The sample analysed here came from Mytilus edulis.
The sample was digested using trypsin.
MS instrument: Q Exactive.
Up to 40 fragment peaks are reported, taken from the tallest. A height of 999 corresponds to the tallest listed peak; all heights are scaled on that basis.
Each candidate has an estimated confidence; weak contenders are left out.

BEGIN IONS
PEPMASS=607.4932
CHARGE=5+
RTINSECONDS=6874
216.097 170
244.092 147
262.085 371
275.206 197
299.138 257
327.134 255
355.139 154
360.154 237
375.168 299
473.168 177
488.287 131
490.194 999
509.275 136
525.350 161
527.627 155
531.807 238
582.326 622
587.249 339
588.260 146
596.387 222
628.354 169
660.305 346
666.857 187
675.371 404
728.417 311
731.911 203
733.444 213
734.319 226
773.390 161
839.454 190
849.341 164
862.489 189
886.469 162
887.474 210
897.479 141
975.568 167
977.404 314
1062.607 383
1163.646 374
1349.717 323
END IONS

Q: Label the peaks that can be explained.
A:
216.10  int(SQ)
244.09  int(DQ)
262.09  b2
275.21  y2
360.15  int(DPF)
375.17  b3
473.17  b4-NH3
488.29  y8^2
490.19  b4
525.35  y4
531.81  y9^2
582.33  y10^2
587.25  b5
596.39  y5
666.86  y11-NH3^2
675.37  y11^2
731.91  y12^2
733.44  y6
734.32  b6
839.45  y14^2
849.34  b7
862.49  y7
975.57  y8
977.40  b8
1062.61  y9
1163.65  y10
1349.72  y11

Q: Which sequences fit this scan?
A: M[+15.9949]NLDPFDQYTDSQIWTSLEHAHLKK (99%)

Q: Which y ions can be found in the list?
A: y2, y4, y5, y6, y7, y8, y9, y10, y11, y12 and y14.

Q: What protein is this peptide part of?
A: ABC-type glutathione-S-conjugate transporter (MEDL_58074, A0A8S3UR05), residues 1547 to 1571; number of other genes with the same peptide: 1.

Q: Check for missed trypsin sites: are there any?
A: Missed cleavage count: 1; located after K24.

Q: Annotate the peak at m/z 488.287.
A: m/z 488.287 is identified as y8^2, representing the last 8 residues (LEHAHLKK), charge 2+.